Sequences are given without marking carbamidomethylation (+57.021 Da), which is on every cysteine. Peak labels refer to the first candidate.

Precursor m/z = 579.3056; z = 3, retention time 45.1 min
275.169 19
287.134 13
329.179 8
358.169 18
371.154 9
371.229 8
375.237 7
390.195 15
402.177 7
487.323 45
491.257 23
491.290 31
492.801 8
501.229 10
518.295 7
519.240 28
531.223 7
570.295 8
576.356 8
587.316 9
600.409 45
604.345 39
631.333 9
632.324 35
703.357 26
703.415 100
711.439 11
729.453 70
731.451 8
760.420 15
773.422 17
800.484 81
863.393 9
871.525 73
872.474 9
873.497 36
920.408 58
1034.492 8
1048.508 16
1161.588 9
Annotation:
275.17: y2 +QK
390.20: y3 +D
519.24: y4 +E
632.32: y5 +L
703.36: y6 +A
863.39: y7 +C
920.41: y8 +G
491.26: b4
604.35: b5 +I
703.42: b6 +V
501.23: y4-H2O
587.32: b5-NH3
329.18: internal-QSI
402.18: internal-IGCA
Top candidate: KFQSIVIGCALEDQK
Estimated probability: 99%
Chemical formula: C76H126N20O24S
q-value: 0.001
Species: Homo sapiens
Residues the ladder does not order: K1-S4, Q14-K15

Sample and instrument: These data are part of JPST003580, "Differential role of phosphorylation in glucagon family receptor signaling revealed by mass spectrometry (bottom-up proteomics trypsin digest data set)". The sample under study is from Homo sapiens. The protein sample was treated with trypsin for digestion.